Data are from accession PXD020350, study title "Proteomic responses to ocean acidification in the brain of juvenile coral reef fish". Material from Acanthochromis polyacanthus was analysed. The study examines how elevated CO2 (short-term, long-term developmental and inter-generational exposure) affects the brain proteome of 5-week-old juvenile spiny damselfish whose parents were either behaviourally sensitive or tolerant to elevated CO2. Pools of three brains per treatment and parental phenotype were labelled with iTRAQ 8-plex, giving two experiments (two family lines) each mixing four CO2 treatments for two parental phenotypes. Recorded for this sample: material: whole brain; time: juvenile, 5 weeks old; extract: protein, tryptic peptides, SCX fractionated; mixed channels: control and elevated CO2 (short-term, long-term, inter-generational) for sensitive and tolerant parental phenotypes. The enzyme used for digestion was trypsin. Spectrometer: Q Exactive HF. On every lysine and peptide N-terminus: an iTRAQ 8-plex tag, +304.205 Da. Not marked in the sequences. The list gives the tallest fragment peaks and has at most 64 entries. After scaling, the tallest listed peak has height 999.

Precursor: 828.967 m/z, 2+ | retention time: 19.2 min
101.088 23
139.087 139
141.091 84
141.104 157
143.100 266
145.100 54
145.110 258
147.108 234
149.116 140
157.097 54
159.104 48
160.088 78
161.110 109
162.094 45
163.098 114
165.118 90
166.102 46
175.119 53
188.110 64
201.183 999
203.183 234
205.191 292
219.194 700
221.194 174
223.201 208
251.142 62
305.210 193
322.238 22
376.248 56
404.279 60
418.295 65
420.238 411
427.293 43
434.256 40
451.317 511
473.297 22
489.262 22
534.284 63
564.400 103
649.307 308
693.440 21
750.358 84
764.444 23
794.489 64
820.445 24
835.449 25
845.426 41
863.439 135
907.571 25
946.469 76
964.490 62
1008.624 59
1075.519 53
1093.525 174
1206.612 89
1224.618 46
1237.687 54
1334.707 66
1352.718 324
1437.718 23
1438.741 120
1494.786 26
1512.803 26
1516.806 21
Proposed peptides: {"DNDTLTEIK": "99%"}
PTMs: only the fixed ones
Molecular formula: C57[13C]14H121N17[15N]2O25
Monoisotopic mass: 1655.9191 Da
Share of listed intensity explained: 31%
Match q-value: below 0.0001
Protein match: Tropomodulin 2 (A0A3Q1F9C6)
Residues: 276-284
Organism: Acanthochromis polyacanthus
Precursor neutral mass: 1655.919 Da
Order taken from the database: none
Peak assignments:
101.088 23 ?
139.087 139 ?
141.091 84 ?
141.104 157 ?
143.100 266 ?
145.100 54 ?
145.110 258 ?
147.108 234 ?
149.116 140 ?
157.097 54 ?
159.104 48 ?
160.088 78 ?
161.110 109 ?
162.094 45 ?
163.098 114 ?
165.118 90 ?
166.102 46 ?
175.119 53 ?
188.110 64 ?
201.183 999 ?
203.183 234 ?
205.191 292 ?
219.194 700 ?
221.194 174 ?
223.201 208 ?
251.142 62 ?
305.210 193 intact tag
322.238 22 ?
376.248 56 ?
404.279 60 ?
418.295 65 ?
420.238 411 b1
427.293 43 ?
434.256 40 ?
451.317 511 y1
473.297 22 ?
489.262 22 ?
534.284 63 b2
564.400 103 y2
649.307 308 b3
693.440 21 y3
750.358 84 b4
764.444 23 ?
794.489 64 y4
820.445 24 precursor-NH3++
835.449 25 a5
845.426 41 b5-H2O
863.439 135 b5
907.571 25 y5
946.469 76 b6-H2O
964.490 62 b6
1008.624 59 y6
1075.519 53 b7-H2O
1093.525 174 b7
1206.612 89 b8
1224.618 46 ?
1237.687 54 y8
1334.707 66 ?
1352.718 324 ?
1437.718 23 ?
1438.741 120 ?
1494.786 26 ?
1512.803 26 ?
1516.806 21 ?